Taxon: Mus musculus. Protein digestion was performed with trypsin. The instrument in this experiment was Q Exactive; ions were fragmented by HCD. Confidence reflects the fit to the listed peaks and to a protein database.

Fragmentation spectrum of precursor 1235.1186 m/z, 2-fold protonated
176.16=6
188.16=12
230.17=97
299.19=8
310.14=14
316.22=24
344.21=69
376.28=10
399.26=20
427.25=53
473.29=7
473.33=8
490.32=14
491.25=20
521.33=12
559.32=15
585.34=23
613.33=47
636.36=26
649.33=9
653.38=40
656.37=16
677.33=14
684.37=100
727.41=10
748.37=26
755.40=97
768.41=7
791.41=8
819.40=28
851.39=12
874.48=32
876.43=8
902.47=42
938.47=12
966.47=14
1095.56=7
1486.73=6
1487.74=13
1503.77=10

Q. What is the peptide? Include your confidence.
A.
- (+229.16)-NM(+15.99)WAAFPPDVGGNVDYK(+229.16)N	98%

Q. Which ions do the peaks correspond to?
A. tag ion (230.17) | internal PPD (310.14) | a1 (316.22) | b1 (344.21) | b2-CH4SO (427.25) | y2-NH3 (473.29) | y2 (490.32) | b2 (491.25) | b3-CH4SO (613.33) | y3-NH3 (636.36) | a3 (649.33) | y3 (653.38) | b3 (677.33) | b4-CH4SO (684.37) | b4 (748.37) | b5-CH4SO (755.40) | y4 (768.41) | a5 (791.41) | b5 (819.40) | b6-CH4SO (902.47) | a6 (938.47) | b6 (966.47) | y8 (1095.56) | y12-NH3 (1486.73) | y12 (1503.77)

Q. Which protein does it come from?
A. Myosin regulatory light chain 11 (Myl11, P97457), residues 138 to 155 (not unique: other genes encoding it, 1).

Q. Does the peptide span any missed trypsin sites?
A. Yes, 1: after K17.